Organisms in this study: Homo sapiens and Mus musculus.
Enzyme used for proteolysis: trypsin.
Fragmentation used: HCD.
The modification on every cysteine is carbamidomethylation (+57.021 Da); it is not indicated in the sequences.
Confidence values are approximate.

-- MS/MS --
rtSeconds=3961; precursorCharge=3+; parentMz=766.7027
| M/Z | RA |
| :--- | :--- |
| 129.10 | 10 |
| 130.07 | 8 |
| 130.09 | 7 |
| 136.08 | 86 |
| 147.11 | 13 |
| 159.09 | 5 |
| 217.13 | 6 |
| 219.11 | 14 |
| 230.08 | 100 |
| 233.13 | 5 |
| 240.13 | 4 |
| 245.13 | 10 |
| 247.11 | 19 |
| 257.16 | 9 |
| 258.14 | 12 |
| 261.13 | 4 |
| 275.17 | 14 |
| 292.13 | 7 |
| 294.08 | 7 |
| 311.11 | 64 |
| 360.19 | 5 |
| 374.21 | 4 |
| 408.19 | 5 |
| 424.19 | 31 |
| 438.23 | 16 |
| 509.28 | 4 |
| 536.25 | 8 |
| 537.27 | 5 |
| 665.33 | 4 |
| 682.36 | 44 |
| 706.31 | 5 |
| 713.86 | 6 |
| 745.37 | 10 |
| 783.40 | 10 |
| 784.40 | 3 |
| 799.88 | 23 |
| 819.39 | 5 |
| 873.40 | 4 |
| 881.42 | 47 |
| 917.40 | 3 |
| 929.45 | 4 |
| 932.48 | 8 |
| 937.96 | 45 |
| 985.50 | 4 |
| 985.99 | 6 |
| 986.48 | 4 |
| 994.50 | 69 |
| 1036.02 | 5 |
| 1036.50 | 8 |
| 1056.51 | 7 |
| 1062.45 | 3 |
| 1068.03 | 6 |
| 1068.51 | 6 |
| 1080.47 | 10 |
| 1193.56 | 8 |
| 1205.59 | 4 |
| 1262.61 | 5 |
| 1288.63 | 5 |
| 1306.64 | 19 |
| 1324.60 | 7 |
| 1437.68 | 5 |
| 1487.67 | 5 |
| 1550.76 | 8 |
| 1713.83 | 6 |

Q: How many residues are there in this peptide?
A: Number of residues: 18.

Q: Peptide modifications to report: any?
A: Yep: oxidation on M2.

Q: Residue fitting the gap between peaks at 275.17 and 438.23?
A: Gap of 163.06 observed, consistent with residue mass 163.06 for tyrosine (Y).

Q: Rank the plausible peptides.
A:
1) YM[Oxidation]LLYGDRVDSWTPFYQK (0.99)

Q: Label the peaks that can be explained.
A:
y1: 147.11
y2: 275.17
y3: 438.23
y5: 682.36
y6: 783.40
y8: 1056.51
y11^2: 713.86
y13^2: 799.88
y14^2: 881.42
y15^2: 937.96
y16^2: 994.50
y17^2: 1068.03
b2: 311.11
b3: 424.19
b4: 537.27
y1-18: 129.10
y1-17: 130.09
y2-18: 257.16
y2-17: 258.14
y5-17: 665.33
y15-17^2: 929.45
y16-18^2: 985.50
y16-17^2: 985.99
y17-64^2: 1036.02
b2-64: 247.11
b3-64: 360.19
p-64^3: 745.37
PF-28 internal: 217.13
M[Oxidation]L-28 internal: 233.13
PF internal: 245.13
M[Oxidation]L internal: 261.13
YQ internal: 292.13
M[Oxidation]LL internal: 374.21
PFY internal: 408.19
PFYQ internal: 536.25
imm(Y): 136.08
imm(W): 159.09